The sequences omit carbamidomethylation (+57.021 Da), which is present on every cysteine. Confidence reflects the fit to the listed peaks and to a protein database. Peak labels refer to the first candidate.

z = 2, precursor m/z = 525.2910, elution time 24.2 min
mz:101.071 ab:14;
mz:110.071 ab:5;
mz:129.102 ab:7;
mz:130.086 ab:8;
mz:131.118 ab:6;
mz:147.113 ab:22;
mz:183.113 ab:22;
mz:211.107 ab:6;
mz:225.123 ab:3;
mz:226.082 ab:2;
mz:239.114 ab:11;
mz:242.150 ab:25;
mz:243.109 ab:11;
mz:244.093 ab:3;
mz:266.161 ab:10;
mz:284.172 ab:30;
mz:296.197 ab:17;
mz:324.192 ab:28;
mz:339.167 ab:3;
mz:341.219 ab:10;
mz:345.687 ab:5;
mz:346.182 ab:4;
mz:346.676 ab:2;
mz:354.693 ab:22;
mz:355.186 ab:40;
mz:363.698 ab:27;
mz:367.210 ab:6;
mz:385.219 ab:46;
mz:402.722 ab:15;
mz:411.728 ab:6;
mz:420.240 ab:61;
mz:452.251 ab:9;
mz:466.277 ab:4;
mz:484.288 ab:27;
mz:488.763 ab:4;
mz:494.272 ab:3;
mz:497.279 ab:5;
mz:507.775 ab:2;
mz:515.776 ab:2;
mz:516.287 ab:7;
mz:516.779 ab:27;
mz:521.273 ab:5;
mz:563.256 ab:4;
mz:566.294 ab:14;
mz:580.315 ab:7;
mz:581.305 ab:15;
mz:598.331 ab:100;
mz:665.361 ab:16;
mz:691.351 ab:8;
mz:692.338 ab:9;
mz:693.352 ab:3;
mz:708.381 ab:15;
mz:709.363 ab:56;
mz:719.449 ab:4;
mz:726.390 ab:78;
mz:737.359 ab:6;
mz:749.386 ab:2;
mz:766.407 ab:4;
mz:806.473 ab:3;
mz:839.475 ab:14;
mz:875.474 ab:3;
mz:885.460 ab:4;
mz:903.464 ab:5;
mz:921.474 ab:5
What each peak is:
y(1) 147.113
y(2) 284.172
y(3) 385.219
y(4) 484.288
y(5) 598.331
y(6) 726.390
y(6)(2+) 363.698
y(7) 839.475
y(7)(2+) 420.240
b(2) 211.107
b(3) 324.192
b(4) 452.251
b(5) 566.294
b(6) 665.361
b(7) 766.407
b(8) 903.464
y(1)-H2O 129.102
y(1)-NH3 130.086
y(2)-H2O 266.161
y(3)-H2O 367.210
y(4)-H2O 466.277
y(5)-H2O 580.315
y(5)-NH3 581.305
y(6)-H2O 708.381
y(6)-NH3 709.363
y(6)-H2O(2+) 354.693
y(6)-NH3(2+) 355.186
y(7)-NH3(2+) 411.728
b(7)-NH3 749.386
b(8)-H2O 885.460
a(2) 183.113
a(3) 296.197
a(8) 875.474
precursor-H2O(2+) 516.287
precursor-NH3(2+) 516.779
internal TH 239.114
internal IQ 242.150
internal QN 243.109
internal VIQ 341.219
imm(Q) 101.071
imm(H) 110.071
Top candidate: (-17.03)-QVIQNVTHK
Confidence: confident
PTMs: cyclisation to pyroglutamate on the N-terminus
Chemical formula: C46H76N14O14
Theoretical neutral mass: 1048.5665 Da

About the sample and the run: Experimental condition: run type: standard; material: synthetic tryptic peptide pool. Instrument used: Orbitrap Fusion ETD. Fragmentation used: HCD. Source: synthetic peptides.